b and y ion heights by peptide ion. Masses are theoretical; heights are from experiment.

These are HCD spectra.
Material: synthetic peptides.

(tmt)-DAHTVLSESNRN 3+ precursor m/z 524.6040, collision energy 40
m/z: 133.061 | ab: 2 | id: y1
m/z: 277.150 | ab: 100 | id: b3++
m/z: 289.162 | ab: 2 | id: y2
m/z: 327.674 | ab: 90 | id: b4++
m/z: 345.197 | ab: 31 | id: b1
m/z: 377.208 | ab: 8 | id: b5++
m/z: 403.205 | ab: 2 | id: y3
m/z: 416.234 | ab: 56 | id: b2
m/z: 433.750 | ab: 1 | id: b6++
m/z: 490.237 | ab: 16 | id: y4
m/z: 553.293 | ab: 26 | id: b3
m/z: 619.279 | ab: 9 | id: y5
m/z: 654.341 | ab: 5 | id: b4
m/z: 706.311 | ab: 35 | id: y6
m/z: 753.409 | ab: 1 | id: b5
m/z: 819.396 | ab: 30 | id: y7
m/z: 918.464 | ab: 8 | id: y8
m/z: 1019.512 | ab: 2 | id: y9

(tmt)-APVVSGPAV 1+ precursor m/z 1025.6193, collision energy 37
m/z: 189.123 | ab: 1 | id: y2
m/z: 286.176 | ab: 17 | id: y3
m/z: 301.207 | ab: 100 | id: b1
m/z: 343.198 | ab: 7 | id: y4
m/z: 398.260 | ab: 30 | id: b2
m/z: 430.230 | ab: 5 | id: y5
m/z: 497.328 | ab: 72 | id: b3
m/z: 529.298 | ab: 2 | id: y6
m/z: 596.397 | ab: 38 | id: b4
m/z: 683.429 | ab: 21 | id: b5
m/z: 725.419 | ab: 4 | id: y8
m/z: 740.450 | ab: 12 | id: b6
m/z: 837.503 | ab: 1 | id: b7
m/z: 908.540 | ab: 2 | id: b8

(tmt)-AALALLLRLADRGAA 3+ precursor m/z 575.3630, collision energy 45
m/z: 161.092 | ab: 3 | id: y2
m/z: 301.207 | ab: 17 | id: b1
m/z: 372.244 | ab: 25 | id: b2
m/z: 374.215 | ab: 35 | id: y4
m/z: 415.236 | ab: 3 | id: y8++
m/z: 485.328 | ab: 47 | id: b3
m/z: 489.242 | ab: 7 | id: y5
m/z: 526.363 | ab: 9 | id: b8++
m/z: 556.366 | ab: 100 | id: b4
m/z: 560.279 | ab: 14 | id: y6
m/z: 618.424 | ab: 4 | id: b10++
m/z: 669.450 | ab: 55 | id: b5
m/z: 673.363 | ab: 19 | id: y7
m/z: 675.937 | ab: 25 | id: b11++
m/z: 676.922 | ab: 8 | id: y13++
m/z: 712.441 | ab: 9 | id: y14++
m/z: 782.534 | ab: 16 | id: b6

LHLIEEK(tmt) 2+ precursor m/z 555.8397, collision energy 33
m/z: 251.150 | ab: 100 | id: b2
m/z: 364.234 | ab: 56 | id: b3
m/z: 376.276 | ab: 21 | id: y1
m/z: 477.318 | ab: 5 | id: b4
m/z: 499.298 | ab: 31 | id: y6++
m/z: 505.318 | ab: 18 | id: y2
m/z: 606.361 | ab: 2 | id: b5
m/z: 634.361 | ab: 40 | id: y3
m/z: 747.445 | ab: 64 | id: y4
m/z: 860.529 | ab: 63 | id: y5

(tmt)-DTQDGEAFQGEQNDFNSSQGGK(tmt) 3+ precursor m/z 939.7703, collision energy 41
m/z: 345.197 | ab: 34 | id: b1
m/z: 376.276 | ab: 34 | id: y1
m/z: 433.297 | ab: 34 | id: y2
m/z: 446.245 | ab: 20 | id: b2
m/z: 490.319 | ab: 100 | id: y3
m/z: 574.303 | ab: 35 | id: b3
m/z: 618.377 | ab: 32 | id: y4
m/z: 689.330 | ab: 86 | id: b4
m/z: 705.409 | ab: 35 | id: y5
m/z: 746.352 | ab: 29 | id: b5
m/z: 792.441 | ab: 31 | id: y6
m/z: 875.394 | ab: 98 | id: b6
m/z: 906.484 | ab: 22 | id: y7
m/z: 946.432 | ab: 80 | id: b7
m/z: 1053.553 | ab: 7 | id: y8
m/z: 1093.500 | ab: 21 | id: b8
m/z: 1168.580 | ab: 5 | id: y9
m/z: 1221.558 | ab: 11 | id: b9
m/z: 1282.623 | ab: 4 | id: y10

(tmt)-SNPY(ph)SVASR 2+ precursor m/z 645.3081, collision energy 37
m/z: 175.119 | ab: 67 | id: y1
m/z: 262.151 | ab: 28 | id: y2
m/z: 317.202 | ab: 41 | id: b1
m/z: 333.188 | ab: 22 | id: y3
m/z: 430.189 | ab: 11 | id: y7++
m/z: 431.245 | ab: 100 | id: b2
m/z: 432.257 | ab: 26 | id: y4
m/z: 519.289 | ab: 4 | id: y5
m/z: 528.298 | ab: 6 | id: b3
m/z: 771.328 | ab: 11 | id: b4
m/z: 858.360 | ab: 20 | id: b5
m/z: 859.371 | ab: 71 | id: y7
m/z: 957.428 | ab: 23 | id: b6
m/z: 973.414 | ab: 15 | id: y8
m/z: 1028.465 | ab: 13 | id: b7

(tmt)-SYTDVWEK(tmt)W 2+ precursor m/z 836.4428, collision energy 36
m/z: 317.202 | ab: 24 | id: b1
m/z: 480.266 | ab: 13 | id: b2
m/z: 562.355 | ab: 30 | id: y2
m/z: 581.313 | ab: 9 | id: b3
m/z: 691.398 | ab: 22 | id: y3
m/z: 696.340 | ab: 100 | id: b4
m/z: 734.398 | ab: 20 | id: b8++
m/z: 795.409 | ab: 37 | id: b5
m/z: 877.477 | ab: 27 | id: y4
m/z: 976.545 | ab: 31 | id: y5
m/z: 981.488 | ab: 21 | id: b6
m/z: 1091.572 | ab: 10 | id: y6
m/z: 1110.531 | ab: 27 | id: b7
m/z: 1192.620 | ab: 8 | id: y7
m/z: 1355.683 | ab: 7 | id: y8

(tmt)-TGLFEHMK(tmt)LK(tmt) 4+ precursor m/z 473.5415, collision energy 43
m/z: 331.218 | ab: 19 | id: b1
m/z: 372.244 | ab: 2 | id: y5+++
m/z: 376.276 | ab: 34 | id: y1
m/z: 388.239 | ab: 81 | id: b2
m/z: 423.812 | ab: 25 | id: y3++
m/z: 457.750 | ab: 5 | id: b6++
m/z: 501.323 | ab: 100 | id: b3
m/z: 557.862 | ab: 11 | id: y5++
m/z: 622.383 | ab: 4 | id: y6++
m/z: 648.392 | ab: 37 | id: b4
m/z: 695.918 | ab: 1 | id: y7++
m/z: 777.434 | ab: 30 | id: b5
m/z: 846.618 | ab: 2 | id: y3
m/z: 914.493 | ab: 2 | id: b6
m/z: 977.658 | ab: 1 | id: y4

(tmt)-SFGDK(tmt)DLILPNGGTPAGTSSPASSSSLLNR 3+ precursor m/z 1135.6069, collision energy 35
m/z: 175.119 | ab: 9 | id: y1
m/z: 289.162 | ab: 4 | id: y2
m/z: 317.202 | ab: 8 | id: b1
m/z: 402.246 | ab: 5 | id: y3
m/z: 464.271 | ab: 3 | id: b2
m/z: 515.330 | ab: 4 | id: y4
m/z: 516.278 | ab: 3 | id: y10++
m/z: 521.292 | ab: 2 | id: b3
m/z: 554.806 | ab: 88 | id: b6++
m/z: 602.362 | ab: 5 | id: y5
m/z: 611.348 | ab: 78 | id: b7++
m/z: 636.319 | ab: 29 | id: b4
m/z: 667.890 | ab: 100 | id: b8++
m/z: 689.394 | ab: 7 | id: y6
m/z: 724.432 | ab: 88 | id: b9++
m/z: 766.389 | ab: 11 | id: y16++
m/z: 776.426 | ab: 7 | id: y7
m/z: 829.980 | ab: 8 | id: b11++
m/z: 858.490 | ab: 5 | id: b12++
m/z: 863.458 | ab: 13 | id: y8
m/z: 887.001 | ab: 11 | id: b13++
m/z: 934.495 | ab: 7 | id: y9
m/z: 937.525 | ab: 18 | id: b14++
m/z: 979.482 | ab: 6 | id: y21++
m/z: 993.577 | ab: 3 | id: b5
m/z: 1031.548 | ab: 55 | id: y10
m/z: 1100.604 | ab: 3 | id: b18++
m/z: 1108.604 | ab: 32 | id: b6
m/z: 1118.580 | ab: 20 | id: y11
m/z: 1205.612 | ab: 24 | id: y12
m/z: 1206.622 | ab: 15 | id: y25++
m/z: 1221.688 | ab: 33 | id: b7
m/z: 1334.772 | ab: 46 | id: b8
m/z: 1363.681 | ab: 31 | id: y14
m/z: 1434.718 | ab: 12 | id: y15
m/z: 1447.856 | ab: 41 | id: b9
m/z: 1531.771 | ab: 72 | id: y16
m/z: 1632.819 | ab: 7 | id: y17
m/z: 1689.840 | ab: 7 | id: y18
m/z: 1746.862 | ab: 8 | id: y19
m/z: 1957.957 | ab: 27 | id: y21

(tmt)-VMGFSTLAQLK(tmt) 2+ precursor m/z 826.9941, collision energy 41
m/z: 329.239 | ab: 100 | id: b1
m/z: 376.276 | ab: 75 | id: y1
m/z: 460.279 | ab: 46 | id: b2
m/z: 489.360 | ab: 43 | id: y2
m/z: 517.301 | ab: 46 | id: b3
m/z: 617.418 | ab: 29 | id: y3
m/z: 664.369 | ab: 35 | id: b4
m/z: 688.456 | ab: 34 | id: y4
m/z: 751.401 | ab: 32 | id: b5
m/z: 801.540 | ab: 12 | id: y5
m/z: 852.449 | ab: 42 | id: b6
m/z: 902.587 | ab: 8 | id: y6
m/z: 965.533 | ab: 26 | id: b7
m/z: 989.619 | ab: 9 | id: y7
m/z: 1036.570 | ab: 24 | id: b8
m/z: 1164.628 | ab: 13 | id: b9
m/z: 1193.709 | ab: 5 | id: y9
m/z: 1277.713 | ab: 2 | id: b10
m/z: 1324.750 | ab: 7 | id: y10